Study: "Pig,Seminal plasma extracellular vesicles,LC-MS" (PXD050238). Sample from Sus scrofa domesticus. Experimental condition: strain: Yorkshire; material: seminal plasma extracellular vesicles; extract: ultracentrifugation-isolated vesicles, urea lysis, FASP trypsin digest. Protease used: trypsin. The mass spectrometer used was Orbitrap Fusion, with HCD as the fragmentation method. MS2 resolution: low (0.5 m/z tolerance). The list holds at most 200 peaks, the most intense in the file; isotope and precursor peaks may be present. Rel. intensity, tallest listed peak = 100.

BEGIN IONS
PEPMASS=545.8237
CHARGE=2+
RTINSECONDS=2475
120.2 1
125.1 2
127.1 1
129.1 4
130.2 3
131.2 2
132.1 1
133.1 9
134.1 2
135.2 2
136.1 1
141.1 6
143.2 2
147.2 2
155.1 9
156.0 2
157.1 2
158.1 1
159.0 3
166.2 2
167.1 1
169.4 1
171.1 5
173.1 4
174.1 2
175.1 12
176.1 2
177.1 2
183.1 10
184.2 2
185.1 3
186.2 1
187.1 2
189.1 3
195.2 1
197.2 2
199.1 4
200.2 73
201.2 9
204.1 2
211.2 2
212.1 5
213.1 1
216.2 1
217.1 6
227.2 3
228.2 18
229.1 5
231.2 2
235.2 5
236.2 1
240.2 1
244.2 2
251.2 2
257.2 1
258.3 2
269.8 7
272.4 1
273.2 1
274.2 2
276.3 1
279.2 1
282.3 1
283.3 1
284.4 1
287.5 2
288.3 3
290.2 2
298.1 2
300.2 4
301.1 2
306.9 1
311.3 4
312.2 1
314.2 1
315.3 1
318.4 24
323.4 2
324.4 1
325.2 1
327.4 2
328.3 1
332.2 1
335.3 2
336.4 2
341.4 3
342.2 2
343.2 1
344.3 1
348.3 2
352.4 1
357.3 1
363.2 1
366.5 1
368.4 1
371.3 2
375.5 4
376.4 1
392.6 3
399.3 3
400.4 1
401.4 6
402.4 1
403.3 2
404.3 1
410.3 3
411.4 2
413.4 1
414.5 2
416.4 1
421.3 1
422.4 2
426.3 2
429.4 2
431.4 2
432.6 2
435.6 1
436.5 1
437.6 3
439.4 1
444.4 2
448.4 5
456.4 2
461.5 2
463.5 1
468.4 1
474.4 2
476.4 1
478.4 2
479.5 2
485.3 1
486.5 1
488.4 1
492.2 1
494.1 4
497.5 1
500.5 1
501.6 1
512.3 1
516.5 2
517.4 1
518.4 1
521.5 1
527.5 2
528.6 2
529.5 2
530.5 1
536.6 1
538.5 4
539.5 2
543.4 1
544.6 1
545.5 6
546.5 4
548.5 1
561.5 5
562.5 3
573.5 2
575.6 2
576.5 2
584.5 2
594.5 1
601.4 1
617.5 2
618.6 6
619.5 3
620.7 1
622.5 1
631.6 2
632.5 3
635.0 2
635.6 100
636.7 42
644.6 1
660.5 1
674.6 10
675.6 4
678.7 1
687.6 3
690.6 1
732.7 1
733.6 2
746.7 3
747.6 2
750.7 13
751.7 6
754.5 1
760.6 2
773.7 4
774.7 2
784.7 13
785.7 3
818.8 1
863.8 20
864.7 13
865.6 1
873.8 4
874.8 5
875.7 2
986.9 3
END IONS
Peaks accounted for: 175.1 y1+ +R | 288.3 y2+ +L | 401.4 y3+ +L | 538.5 y4+ +H | 635.6 y5+ +P | 318.4 y5++ | 750.7 y6+ +D | 863.8 y7+ +L | 228.2 b2+ +NI | 341.4 b3+ +L | 618.6 y5-NH3+ | 200.2 a2+ | 402.4 y3+ M+1 | 539.5 y4+ M+1 | 619.5 y5-NH3+ M+1 | 636.7 y5+ M+1 | 751.7 y6+ M+1 | 864.7 y7+ M+1
Sequence: NILDPHLLR - confident, 99%
PTMs: none
Precursor mass error: +3.1 ppm
Backbone bonds with an ion: 7 of 8
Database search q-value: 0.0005
Residues whose order the peaks leave open: N1-I2